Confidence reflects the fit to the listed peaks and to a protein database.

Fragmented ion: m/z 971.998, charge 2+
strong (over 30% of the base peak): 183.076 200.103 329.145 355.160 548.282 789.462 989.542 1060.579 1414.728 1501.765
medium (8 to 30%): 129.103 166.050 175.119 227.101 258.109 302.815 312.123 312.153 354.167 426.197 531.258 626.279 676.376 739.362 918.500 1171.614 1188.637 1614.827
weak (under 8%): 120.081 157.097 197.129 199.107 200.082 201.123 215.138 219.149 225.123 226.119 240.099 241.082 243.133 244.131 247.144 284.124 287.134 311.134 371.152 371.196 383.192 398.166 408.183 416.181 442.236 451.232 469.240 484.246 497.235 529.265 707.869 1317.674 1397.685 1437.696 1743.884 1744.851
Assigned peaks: 175.119 = y(1); 451.232 = y(3); 548.282 = y(4); 676.376 = y(5); 789.462 = y(6); 918.500 = y(7); 989.542 = y(8); 1060.579 = y(9); 1188.637 = y(10); 1317.674 = y(11); 1414.728 = y(12); 707.869 = y(12)(2+); 1501.765 = y(13); 1743.884 = y(15); 200.103 = b(2); 329.145 = b(3); 529.265 = b(5); 287.134 = y(2)-17; 531.258 = y(4)-17; 1171.614 = y(10)-17; 183.076 = b(2)-17; 311.134 = b(3)-18; 312.123 = b(3)-17; 199.107 = internal-PE-28; 201.123 = internal-LS; 215.138 = internal-EL-28; 225.123 = internal-EL-18; 227.101 = internal-PE; 240.099 = internal-QE-18; 243.133 = internal-EL; 258.109 = internal-QE; 355.160 = internal-PEQ; 426.197 = internal-PEQA; 497.235 = internal-PEQAA; 626.279 = internal-PEQAAE; 120.081 = imm(F)
Putative IDs: {"AQELSPEQAAELKPFER": "99%"}
Chemical formula: C85H135N23O29 | Theoretical neutral mass: 1941.9796 Da | Share of listed intensity explained: 81% | From protein: Exported protein (PMI1199, B4ETS9) | Position in protein: 24-40

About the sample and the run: The study covers Candida albicans and Proteus mirabilis HI4320. Digestion enzyme: trypsin. Run on Q Exactive HF.